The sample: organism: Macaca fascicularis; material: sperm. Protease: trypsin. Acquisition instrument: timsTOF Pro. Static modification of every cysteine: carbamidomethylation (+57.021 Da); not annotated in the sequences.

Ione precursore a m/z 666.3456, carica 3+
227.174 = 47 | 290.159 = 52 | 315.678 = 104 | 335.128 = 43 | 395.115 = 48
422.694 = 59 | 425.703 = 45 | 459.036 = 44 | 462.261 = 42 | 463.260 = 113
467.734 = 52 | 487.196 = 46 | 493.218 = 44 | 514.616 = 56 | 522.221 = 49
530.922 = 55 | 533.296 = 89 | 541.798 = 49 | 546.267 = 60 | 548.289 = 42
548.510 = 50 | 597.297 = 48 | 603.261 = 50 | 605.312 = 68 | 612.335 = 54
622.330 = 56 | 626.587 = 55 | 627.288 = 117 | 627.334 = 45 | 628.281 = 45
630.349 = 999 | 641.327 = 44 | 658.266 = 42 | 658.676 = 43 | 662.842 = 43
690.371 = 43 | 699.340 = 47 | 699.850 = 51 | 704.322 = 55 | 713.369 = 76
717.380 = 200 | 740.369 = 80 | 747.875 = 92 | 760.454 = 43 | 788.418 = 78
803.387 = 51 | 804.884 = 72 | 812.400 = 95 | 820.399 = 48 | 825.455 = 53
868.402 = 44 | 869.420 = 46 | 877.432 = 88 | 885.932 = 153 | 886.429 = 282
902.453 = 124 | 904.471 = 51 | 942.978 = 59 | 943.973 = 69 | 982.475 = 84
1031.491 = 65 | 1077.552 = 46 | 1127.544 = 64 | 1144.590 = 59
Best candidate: LLFEVHNIENASPATVSR
Confidence in the match: near certain, 99%
Monoisotopic mass: 1996.0378 Da; Explained intensity: 53%; Bonds covered: 11 of 17; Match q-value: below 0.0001
Labelled peaks: 227.174 b_2+, 315.678 y_6++, 462.261 y_4+, 533.296 y_5+, 548.289 b_9++, 605.312 b_10++, 612.335 y_6-H2O+, 630.349 y_6+, 717.380 y_7+, 747.875 y_14++, 788.418 y_8+, 803.387 y_15-H2O++, 812.400 y_15++, 885.932 y_16++, 886.429 y_16++ isotope, 902.453 y_9+, 1031.491 y_10+, 1077.552 b_9-H2O+, 1127.544 y_11-NH3+, 1144.590 y_11+